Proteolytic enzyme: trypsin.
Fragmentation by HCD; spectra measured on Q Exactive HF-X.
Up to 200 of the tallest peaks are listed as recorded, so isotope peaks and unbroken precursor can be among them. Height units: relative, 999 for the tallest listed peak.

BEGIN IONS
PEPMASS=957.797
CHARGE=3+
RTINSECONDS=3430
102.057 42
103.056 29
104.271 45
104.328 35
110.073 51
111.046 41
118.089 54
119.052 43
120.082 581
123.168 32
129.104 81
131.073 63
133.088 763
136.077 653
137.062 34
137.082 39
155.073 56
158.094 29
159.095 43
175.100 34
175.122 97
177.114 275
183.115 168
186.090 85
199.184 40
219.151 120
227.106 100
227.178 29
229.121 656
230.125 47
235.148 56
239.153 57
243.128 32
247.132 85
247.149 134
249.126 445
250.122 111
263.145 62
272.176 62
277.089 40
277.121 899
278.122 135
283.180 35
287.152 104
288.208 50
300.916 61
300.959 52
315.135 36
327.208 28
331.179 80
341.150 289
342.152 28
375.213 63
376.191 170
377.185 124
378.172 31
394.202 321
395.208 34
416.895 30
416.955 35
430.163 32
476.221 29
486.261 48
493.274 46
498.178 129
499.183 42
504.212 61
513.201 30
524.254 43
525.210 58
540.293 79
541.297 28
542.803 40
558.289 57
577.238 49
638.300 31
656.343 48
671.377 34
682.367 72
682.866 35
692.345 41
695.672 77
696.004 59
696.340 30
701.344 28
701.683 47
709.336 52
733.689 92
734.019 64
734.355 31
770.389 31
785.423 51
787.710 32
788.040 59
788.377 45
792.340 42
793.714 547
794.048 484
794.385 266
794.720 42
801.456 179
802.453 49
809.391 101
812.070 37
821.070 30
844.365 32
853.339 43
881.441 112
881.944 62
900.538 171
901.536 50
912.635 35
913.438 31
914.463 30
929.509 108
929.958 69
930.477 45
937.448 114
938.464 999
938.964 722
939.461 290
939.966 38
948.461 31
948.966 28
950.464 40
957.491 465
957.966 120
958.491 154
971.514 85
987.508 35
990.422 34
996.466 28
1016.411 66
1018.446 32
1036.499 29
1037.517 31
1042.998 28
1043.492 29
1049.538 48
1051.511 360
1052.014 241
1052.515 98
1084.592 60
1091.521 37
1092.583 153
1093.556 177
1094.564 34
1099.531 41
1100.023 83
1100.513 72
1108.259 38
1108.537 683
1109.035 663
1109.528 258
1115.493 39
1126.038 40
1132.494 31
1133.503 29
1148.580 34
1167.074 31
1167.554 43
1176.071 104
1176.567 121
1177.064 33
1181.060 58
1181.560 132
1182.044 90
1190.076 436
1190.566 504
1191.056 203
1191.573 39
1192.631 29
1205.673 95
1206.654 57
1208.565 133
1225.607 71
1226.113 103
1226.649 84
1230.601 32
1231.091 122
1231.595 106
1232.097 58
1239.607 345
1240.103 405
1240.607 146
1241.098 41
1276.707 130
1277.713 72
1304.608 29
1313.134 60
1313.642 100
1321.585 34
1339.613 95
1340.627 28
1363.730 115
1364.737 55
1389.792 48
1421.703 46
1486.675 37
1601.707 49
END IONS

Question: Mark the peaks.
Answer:
- 118.089: y1
- 247.132: y2
- 394.202: y3
- 493.274: y4
- 656.343: y5
- 770.389: y6
- 558.289: b5
- 671.377: b6
- 785.423: b7
- 971.514: b8
- 486.261: b8++
- 1084.592: b9
- 542.803: b9++
- 1363.730: b12
- 682.367: b12++
- 881.441: b16++
- 938.464: b17++
- 1051.511: b19++
- 1108.537: b20++
- 1190.076: b21++
- 1239.607: b22++
- 1313.134: b23++
- 229.121: y2-H2O
- 376.191: y3-H2O
- 929.958: b17-NH3++
- 1042.998: b19-NH3++
- 1099.531: b20-H2O++
- 1100.023: b20-NH3++
- 1181.060: b21-H2O++
- 1181.560: b21-NH3++
- 1230.601: b22-H2O++
- 1231.091: b22-NH3++
- 219.151: int. VF-CO
- 227.106: int. PE
- 247.149: int. VF
- 249.126: int. FE-CO
- 277.121: int. FE
- 341.150: int. NPE
- 504.212: int. PENY
- 513.201: int. PGEDN
- 102.057: E immonium
- 110.073: H immonium
- 120.082: F immonium
- 136.077: Y immonium
- 159.095: W immonium
- 137.082: Y immonium isotope
- 230.125: y2-H2O isotope
- 278.122: int. FE isotope
- 342.152: int. NPE isotope
- 395.208: y3 isotope
- 682.866: b12++ isotope
- 881.944: b16++ isotope
- 938.964: b17++ isotope
- 939.461: b17++ 2nd isotope
- 939.966: b17++ 3rd isotope
- 1043.492: b19-NH3++ isotope
- 1052.014: b19++ isotope
- 1052.515: b19++ 2nd isotope
- 1109.035: b20++ isotope
- 1109.528: b20++ 2nd isotope
- 1231.595: b22-NH3++ isotope
- 1232.097: b22-NH3++ 2nd isotope
- 1240.103: b22++ isotope
- 1240.607: b22++ 2nd isotope
- 1313.642: b23++ isotope
- 1364.737: b12 isotope

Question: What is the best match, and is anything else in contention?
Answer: KTQAELNWLAAHPGEDNPENYVFEV [fairly confident]
Likely co-fragmented peptide: NAEDFMDGVQGDLFSDR, 2+, precursor 958.42. Ions: y1 175.122, b2 186.090, b3 315.135, y3 377.185, b4 430.163, y4 524.254, y7 809.391, y8 937.448, y11 1208.565, y12 1339.613, y13 1486.675, y14 1601.707